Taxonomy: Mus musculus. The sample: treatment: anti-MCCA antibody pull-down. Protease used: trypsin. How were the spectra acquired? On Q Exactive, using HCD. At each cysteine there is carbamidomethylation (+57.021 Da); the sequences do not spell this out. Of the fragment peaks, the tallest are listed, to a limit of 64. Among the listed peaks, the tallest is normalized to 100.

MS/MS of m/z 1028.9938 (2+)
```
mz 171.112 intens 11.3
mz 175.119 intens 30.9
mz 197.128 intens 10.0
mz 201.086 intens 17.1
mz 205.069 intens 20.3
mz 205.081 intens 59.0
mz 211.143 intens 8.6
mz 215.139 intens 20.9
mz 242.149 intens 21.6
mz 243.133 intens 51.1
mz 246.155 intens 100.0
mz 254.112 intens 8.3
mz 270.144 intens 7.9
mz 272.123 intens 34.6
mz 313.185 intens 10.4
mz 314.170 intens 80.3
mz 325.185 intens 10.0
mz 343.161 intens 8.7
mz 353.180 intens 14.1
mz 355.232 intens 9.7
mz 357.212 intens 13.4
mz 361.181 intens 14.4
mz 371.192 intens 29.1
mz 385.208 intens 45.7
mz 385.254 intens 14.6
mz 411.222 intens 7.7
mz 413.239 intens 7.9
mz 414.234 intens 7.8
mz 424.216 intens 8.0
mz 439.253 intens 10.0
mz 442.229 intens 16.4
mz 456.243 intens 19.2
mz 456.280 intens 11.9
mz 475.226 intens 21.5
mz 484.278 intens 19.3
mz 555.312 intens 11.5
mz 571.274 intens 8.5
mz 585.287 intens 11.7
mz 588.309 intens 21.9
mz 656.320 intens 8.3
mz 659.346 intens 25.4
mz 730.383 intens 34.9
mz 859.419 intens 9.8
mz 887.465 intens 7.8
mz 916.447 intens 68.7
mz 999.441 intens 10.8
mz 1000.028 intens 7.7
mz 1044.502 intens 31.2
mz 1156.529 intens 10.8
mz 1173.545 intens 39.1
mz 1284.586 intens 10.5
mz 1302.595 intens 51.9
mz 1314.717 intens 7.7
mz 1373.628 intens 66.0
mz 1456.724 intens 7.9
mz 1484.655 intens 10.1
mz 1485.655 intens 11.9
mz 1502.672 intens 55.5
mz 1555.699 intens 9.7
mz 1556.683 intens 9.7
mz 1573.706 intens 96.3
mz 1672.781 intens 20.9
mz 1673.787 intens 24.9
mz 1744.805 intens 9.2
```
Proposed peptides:
  LEAAVAEAEQ[Deamidated]QGEAALNDAR [highly likely, 95%]
Modified residues: deamidation on Q10; Chemical formula: C84H137N25O35; Monoisotopic mass: 2055.9709 Da; Error: +1.0 ppm; Share of listed intensity explained: 79%; Cleavages seen: 18 of 19
Fragment matches: 171.112 -> int(AV); 175.119 -> y1; 201.086 -> int(EA); 215.139 -> a2; 242.149 -> int(AAV); 243.133 -> b2; 246.155 -> y2; 254.112 -> int(EAA-18); 272.123 -> int(EAA); 313.185 -> int(AAVA); 314.170 -> b3; 343.161 -> int(LND); 357.212 -> a4; 361.181 -> y3; 371.192 -> int(EAAV); 385.208 -> b4; 456.280 -> a5; 475.226 -> y4; 484.278 -> b5; 555.312 -> b6; 588.309 -> y5; 659.346 -> y6; 730.383 -> y7; 859.419 -> y8; 916.447 -> y9; 1044.502 -> y10; 1156.529 -> y11-17; 1173.545 -> y11; 1284.586 -> y12-18; 1302.595 -> y12; 1373.628 -> y13; 1484.655 -> y14-18; 1485.655 -> y14-17; 1502.672 -> y14; 1555.699 -> y15-18; 1556.683 -> y15-17; 1573.706 -> y15; 1672.781 -> y16; 1673.787 -> y16 M+1